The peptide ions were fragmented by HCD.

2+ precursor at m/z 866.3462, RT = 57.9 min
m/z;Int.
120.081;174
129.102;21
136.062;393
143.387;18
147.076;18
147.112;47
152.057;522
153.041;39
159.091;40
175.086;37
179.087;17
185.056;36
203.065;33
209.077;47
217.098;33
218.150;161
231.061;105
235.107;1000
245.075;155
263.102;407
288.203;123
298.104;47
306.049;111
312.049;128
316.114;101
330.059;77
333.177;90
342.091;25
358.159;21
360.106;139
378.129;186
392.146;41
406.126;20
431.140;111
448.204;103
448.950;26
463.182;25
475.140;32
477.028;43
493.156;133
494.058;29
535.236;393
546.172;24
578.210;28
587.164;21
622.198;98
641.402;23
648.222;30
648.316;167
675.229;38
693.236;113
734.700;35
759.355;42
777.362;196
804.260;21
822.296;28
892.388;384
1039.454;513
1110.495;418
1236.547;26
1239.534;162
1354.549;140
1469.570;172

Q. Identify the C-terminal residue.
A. K (lysine).

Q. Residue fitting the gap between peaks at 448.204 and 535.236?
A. The residue matching the gap of 87.032 is serine (S), residue mass 87.032.

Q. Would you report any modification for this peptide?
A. No, none.

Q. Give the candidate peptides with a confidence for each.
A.
* DFDDEAFDEISDDAK [confident]

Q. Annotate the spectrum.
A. 120.081: immonium F, 129.102: y1-H2O, 147.112: y1, 185.056: int SD-H2O, 203.065: int SD, 218.150: y2, 231.061: int DD, 235.107: a2, 245.075: int DE, 263.102: b2, 298.104: int DEA-H2O, 316.114: int DEA, 333.177: y3, 342.091: int DDE-H2O, 358.159: int DEI, 360.106: int DDE, 378.129: b3, 392.146: int FDE, 431.140: int DDEA, 448.204: y4, 463.182: int DEAF, 493.156: b4, 535.236: y5, 622.198: b5, 648.316: y6, 675.229: b6-H2O, 693.236: b6, 759.355: y7-H2O, 777.362: y7, 822.296: b7-H2O, 892.388: y8, 1039.454: y9, 1110.495: y10, 1239.534: y11

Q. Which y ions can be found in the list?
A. y1, y2, y3, y4, y5, y6, y7, y8, y9, y10 and y11.